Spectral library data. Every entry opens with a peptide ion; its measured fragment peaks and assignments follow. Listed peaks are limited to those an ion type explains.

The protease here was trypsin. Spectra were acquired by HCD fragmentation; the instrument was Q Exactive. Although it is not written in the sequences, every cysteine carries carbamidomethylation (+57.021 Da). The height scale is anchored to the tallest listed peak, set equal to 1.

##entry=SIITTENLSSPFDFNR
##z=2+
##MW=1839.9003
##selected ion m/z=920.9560
1527.713: 0.21 (y13)
1510.693: 0.07 (y13-17)
1426.667: 0.24 (y12)
1326.619: 0.20 (y11 M+1)
1325.614: 0.19 (y11)
1308.611: 0.06 (y11-18 M+1)
1307.600: 0.06 (y11-18)
1196.573: 0.38 (y10)
1179.554: 0.06 (y10-17)
1082.530: 0.24 (y9)
969.446: 1.00 (y8)
951.444: 0.04 (y8-18)
882.412: 0.47 (y7)
872.475: 0.09 (b8)
795.380: 0.77 (y6)
778.358: 0.08 (y6-17)
759.391: 0.06 (b7)
742.369: 0.10 (b7-17)
741.377: 0.06 (b7-18)
627.336: 0.09 (b6-18)
551.258: 0.14 (y4)
498.293: 0.06 (b5-18)
436.231: 0.41 (y3)
419.203: 0.04 (y3-17)
415.257: 0.08 (b4)
397.247: 0.08 (b4-18)
345.141: 0.05 (internal-TEN)
314.209: 0.14 (b3)
289.163: 0.08 (y2)
244.093: 0.07 (internal-EN)
228.135: 0.08 (internal-NL)
215.140: 0.17 (internal-IT)
203.103: 0.06 (internal-TT)
201.124: 0.45 (b2)
197.129: 0.06 (internal-IT-18)
187.145: 0.06 (internal-IT-28)
185.093: 0.09 (internal-SP)
175.120: 0.15 (y1)
173.129: 0.39 (a2)
157.098: 0.05 (internal-SP-28)
//
Confidence: firm, 99%

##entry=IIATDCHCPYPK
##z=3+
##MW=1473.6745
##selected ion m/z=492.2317
1076.424: 0.07 (y8)
961.401: 0.07 (y7)
801.374: 0.10 (y6)
681.304: 0.08 (y11^2)
664.314: 0.19 (y5)
624.762: 0.33 (y10^2)
615.757: 0.12 (y10-18^2)
589.242: 0.18 (y9^2)
538.718: 0.12 (y8^2)
504.284: 0.15 (y4)
481.207: 0.10 (y7^2)
298.098: 0.11 (internal-CH)
244.166: 0.95 (y2)
227.176: 0.18 (b2)
226.155: 0.21 (y2-18)
199.181: 1.00 (a2)
185.128: 0.08 (internal-IA)
173.093: 0.09 (internal-AT)
157.134: 0.08 (internal-IA-28)
147.113: 0.18 (y1)
145.097: 0.12 (internal-AT-28)
136.076: 0.15 (immonium Y)
130.087: 0.11 (y1-17)
129.103: 0.48 (y1-18)
110.072: 0.26 (immonium H)
//
Confidence: firm, 99%

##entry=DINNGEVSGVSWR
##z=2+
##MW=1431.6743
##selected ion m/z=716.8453
1204.560: 0.12 (y11)
1187.534: 0.08 (y11-17)
1090.522: 0.15 (y10)
1073.508: 0.08 (y10-17)
976.489: 0.34 (y9)
919.455: 0.17 (y8)
790.420: 0.60 (y7)
772.416: 0.07 (y7-18)
691.355: 0.87 (y6)
604.327: 0.30 (y5)
514.227: 0.09 (b5)
457.207: 0.09 (b4)
448.230: 0.38 (y3)
431.205: 0.07 (y3-17)
415.159: 0.08 (internal-NNGE)
361.201: 0.11 (y2)
343.163: 0.18 (b3)
286.117: 0.08 (internal-NNG)
229.119: 0.30 (b2)
201.124: 1.00 (a2)
175.120: 0.28 (y1)
//
Confidence: firm, 99%

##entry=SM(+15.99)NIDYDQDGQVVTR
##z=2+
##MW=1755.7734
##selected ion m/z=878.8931
1295.584: 1.00 (y11)
1180.547: 0.65 (y10)
1017.499: 0.74 (y9)
774.409: 0.48 (y7)
659.381: 0.43 (y6)
375.236: 0.61 (y3)
349.117: 0.60 (b3)
276.166: 0.34 (y2)
235.075: 0.57 (b2)
//
Confidence: firm, 99%

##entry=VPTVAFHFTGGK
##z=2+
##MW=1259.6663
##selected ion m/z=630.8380
1161.599: 0.09 (y11)
1064.555: 0.53 (y10)
963.507: 0.52 (y9)
864.438: 0.91 (y8)
846.433: 0.36 (y8-18)
793.400: 0.53 (y7)
646.333: 0.52 (y6)
581.308: 1.00 (y11^2)
532.782: 0.20 (y10^2)
523.776: 0.15 (y10-18^2)
509.274: 0.45 (y5)
482.257: 0.17 (y9^2)
432.724: 0.12 (y8^2)
379.237: 0.09 (b4-18)
369.214: 0.24 (internal-PTVA)
362.204: 0.36 (y4)
356.173: 0.14 (internal-AFH)
298.177: 0.55 (b3)
285.136: 0.14 (internal-FH)
280.166: 0.55 (b3-18)
272.161: 0.10 (internal-TVA)
261.157: 0.25 (y3)
254.151: 0.21 (internal-TVA-18)
204.135: 0.15 (y2)
201.124: 0.34 (internal-TV)
199.108: 0.57 (internal-PT)
197.129: 0.47 (b2)
183.113: 0.13 (internal-TV-18)
181.098: 0.41 (internal-PT-18)
173.129: 0.60 (internal-TV-28)
171.113: 0.43 (internal-VA)
169.134: 0.65 (a2)
147.113: 0.21 (y1)
130.087: 0.15 (y1-17)
129.103: 0.32 (y1-18)
120.081: 0.16 (immonium F)
110.072: 0.17 (immonium H)
//
Confidence: firm, 99%